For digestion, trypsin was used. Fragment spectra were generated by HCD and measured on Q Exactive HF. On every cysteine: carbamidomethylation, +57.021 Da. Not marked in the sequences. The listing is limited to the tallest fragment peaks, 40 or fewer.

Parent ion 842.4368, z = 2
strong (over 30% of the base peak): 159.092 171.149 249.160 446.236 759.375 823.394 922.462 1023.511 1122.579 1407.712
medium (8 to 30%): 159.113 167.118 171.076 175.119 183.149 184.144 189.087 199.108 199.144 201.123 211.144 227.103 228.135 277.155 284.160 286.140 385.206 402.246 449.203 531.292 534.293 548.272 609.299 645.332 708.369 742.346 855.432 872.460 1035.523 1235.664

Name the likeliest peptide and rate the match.
YIGDLVTVDVYPSSR
Reliability: almost certain, 99%

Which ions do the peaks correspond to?
175.119 (y1) | 201.123 (int. VT) | 249.160 (a2) | 277.155 (b2) | 286.140 (int. IGD) | 385.206 (int. GDLV) | 446.236 (y4) | 449.203 (b4) | 609.299 (y5) | 708.369 (y6) | 823.394 (y7) | 922.462 (y8) | 1023.511 (y9) | 1122.579 (y10) | 1235.664 (y11) | 1407.712 (y13)

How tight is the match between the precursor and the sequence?
Referenced to the computed m/z of 842.4331, the error is +4.4 ppm.

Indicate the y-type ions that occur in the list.
y1, y4, y5, y6, y7, y8, y9, y10, y11 and y13.